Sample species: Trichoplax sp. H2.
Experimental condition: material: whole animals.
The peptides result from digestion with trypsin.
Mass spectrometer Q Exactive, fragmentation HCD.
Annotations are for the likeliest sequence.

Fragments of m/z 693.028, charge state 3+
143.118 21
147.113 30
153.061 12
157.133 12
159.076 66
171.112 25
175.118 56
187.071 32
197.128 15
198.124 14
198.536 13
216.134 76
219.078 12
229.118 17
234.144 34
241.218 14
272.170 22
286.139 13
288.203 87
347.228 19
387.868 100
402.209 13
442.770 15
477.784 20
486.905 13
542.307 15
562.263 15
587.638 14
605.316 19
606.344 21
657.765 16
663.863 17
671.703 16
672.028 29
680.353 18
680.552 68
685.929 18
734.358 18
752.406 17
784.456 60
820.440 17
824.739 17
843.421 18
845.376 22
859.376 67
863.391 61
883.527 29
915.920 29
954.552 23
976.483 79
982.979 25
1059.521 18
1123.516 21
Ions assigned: 143.118 a2 | 147.113 y1 | 171.112 b2 | 216.134 y2-H2O | 234.144 y2 | 347.228 y3 | 477.784 b10^2+ | 562.263 y9^2+ | 605.316 y5 | 734.358 y6 | 784.456 b8 | 863.391 y7 | 883.527 b9 | 954.552 b10 | 976.483 y8 | 1059.521 y9-CH4SO | 1123.516 y9
Proposed peptide: IGVSKGELVAM(+15.99)LEEEELSK
ID confidence: 99%
Modifications: oxidation on M11; Intensity explained: 37%; Bond coverage: 11 of 18